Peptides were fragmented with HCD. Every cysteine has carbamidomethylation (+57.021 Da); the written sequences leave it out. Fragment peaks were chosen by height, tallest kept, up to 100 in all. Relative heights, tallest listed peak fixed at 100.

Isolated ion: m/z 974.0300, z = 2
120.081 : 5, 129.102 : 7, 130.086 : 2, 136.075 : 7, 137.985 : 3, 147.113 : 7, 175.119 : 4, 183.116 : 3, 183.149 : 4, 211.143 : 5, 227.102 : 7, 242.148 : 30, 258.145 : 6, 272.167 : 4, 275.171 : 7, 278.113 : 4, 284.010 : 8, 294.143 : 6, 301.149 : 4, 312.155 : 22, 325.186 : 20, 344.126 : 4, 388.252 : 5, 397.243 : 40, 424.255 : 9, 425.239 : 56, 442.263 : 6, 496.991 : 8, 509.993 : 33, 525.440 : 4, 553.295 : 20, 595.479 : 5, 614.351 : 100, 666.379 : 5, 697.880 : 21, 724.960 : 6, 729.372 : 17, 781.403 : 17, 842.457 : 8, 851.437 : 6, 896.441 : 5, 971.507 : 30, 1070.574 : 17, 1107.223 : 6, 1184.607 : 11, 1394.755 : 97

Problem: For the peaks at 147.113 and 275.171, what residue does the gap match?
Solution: Gap of 128.058 observed, consistent with residue mass 128.059 for glutamine (Q).

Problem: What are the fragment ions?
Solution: 147.113 -> y1 +K, 275.171 -> y2 +Q, 388.252 -> y3 +I, 614.351 -> y5 +PE, 729.372 -> y6 +D, 842.457 -> y7 +I, 971.507 -> y8 +E, 1070.574 -> y9 +V, 1184.607 -> y10 +N, 1394.755 -> y12 +PL, 697.880 -> y12++, 312.155 -> b3 +[Gln->pyro-Glu]-QSL, 425.239 -> b4 +L, 553.295 -> b5 +Q, 129.102 -> y1-H2O, 130.086 -> y1-NH3, 258.145 -> y2-NH3, 294.143 -> b3-H2O, 397.243 -> a4, 183.149 -> int(PL-CO), 211.143 -> int(PL), 227.102 -> int(PE), 242.148 -> int(LQ), 325.186 -> int(PLN), 424.255 -> int(PLNV), 442.263 -> int(SLLQ), 666.379 -> int(PLNVEI)

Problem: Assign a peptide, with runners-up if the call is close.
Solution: [Gln->pyro-Glu]-QSLLQPLNVEIDPEIQK (0.99)

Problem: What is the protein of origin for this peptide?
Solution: Keratin, type II cytoskeletal 1 (KRT1, P04264), residues 159 to 175.